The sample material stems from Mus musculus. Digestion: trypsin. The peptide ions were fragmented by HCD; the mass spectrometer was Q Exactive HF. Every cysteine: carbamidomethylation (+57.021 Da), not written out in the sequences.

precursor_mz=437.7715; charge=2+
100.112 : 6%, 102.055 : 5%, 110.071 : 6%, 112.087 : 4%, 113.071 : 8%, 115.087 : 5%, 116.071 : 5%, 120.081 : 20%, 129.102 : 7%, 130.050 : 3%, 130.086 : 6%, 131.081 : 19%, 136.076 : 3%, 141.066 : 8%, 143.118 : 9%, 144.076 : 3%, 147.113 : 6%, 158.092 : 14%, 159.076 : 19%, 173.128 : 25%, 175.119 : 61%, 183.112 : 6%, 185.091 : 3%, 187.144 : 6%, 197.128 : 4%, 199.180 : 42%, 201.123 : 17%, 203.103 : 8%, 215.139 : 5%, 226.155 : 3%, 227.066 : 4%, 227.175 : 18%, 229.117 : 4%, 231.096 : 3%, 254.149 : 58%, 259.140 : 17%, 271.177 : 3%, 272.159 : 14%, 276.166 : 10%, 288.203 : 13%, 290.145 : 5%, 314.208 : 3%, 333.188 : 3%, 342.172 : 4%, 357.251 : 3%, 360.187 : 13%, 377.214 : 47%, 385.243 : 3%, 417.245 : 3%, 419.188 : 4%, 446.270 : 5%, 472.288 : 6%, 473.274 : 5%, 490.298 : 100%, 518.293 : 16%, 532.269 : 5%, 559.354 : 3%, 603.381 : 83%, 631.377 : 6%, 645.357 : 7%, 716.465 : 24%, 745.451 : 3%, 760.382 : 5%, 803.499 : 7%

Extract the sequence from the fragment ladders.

At charge 2+, a precursor m/z of 437.7715 gives a neutral mass of 873.528 Da.

Start at 19.018 (water plus a proton) and follow the y series from the C-terminus:
y1 175.119: +156.101 = R
y2 276.166: +101.047 = T
y3 377.214: +101.048 = T
y4 490.298: +113.084 = L/I
y5 603.381: +113.083 = L/I
y6 716.465: +113.084 = L/I
y7 803.499: +87.034 = S
Taking the last y ion from MH+ leaves 71.04 = A

We read the b series from the N-terminus, starting from a proton (1.007):
b2 159.076: +158.069 = a gap that fits A + S, or G + T (order open)
b3 272.159: +113.083 = L/I
b4 385.243: +113.084 = L/I

Calculated mass 873.528 Da; matched peptide ASLLITTR. The steps do not tell L from I, so the letters chosen there are not shown by the ladders.

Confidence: 99%
Explained peaks: imm. R-17 112.09 | a_2 131.08 | b_2-18 141.07 | y_1-17 158.09 | b_2 159.08 | internal SL-28 173.13 | y_1 175.12 | internal SL-18 183.11 | internal TT-18 185.09 | internal IT-28 187.14 | internal IT-18 197.13 | internal LL-28 199.18 | internal SL 201.12 | internal TT 203.10 | internal IT 215.14 | internal LL 227.18 | b_3-18 254.15 | y_2-17 259.14 | b_3 272.16 | y_2 276.17 | internal SLL 314.21 | a_4 357.25 | y_3-17 360.19 | y_3 377.21 | b_4 385.24 | y_4-18 472.29 | y_4-17 473.27 | y_4 490.30 | y_5 603.38 | y_6 716.47 | y_7 803.50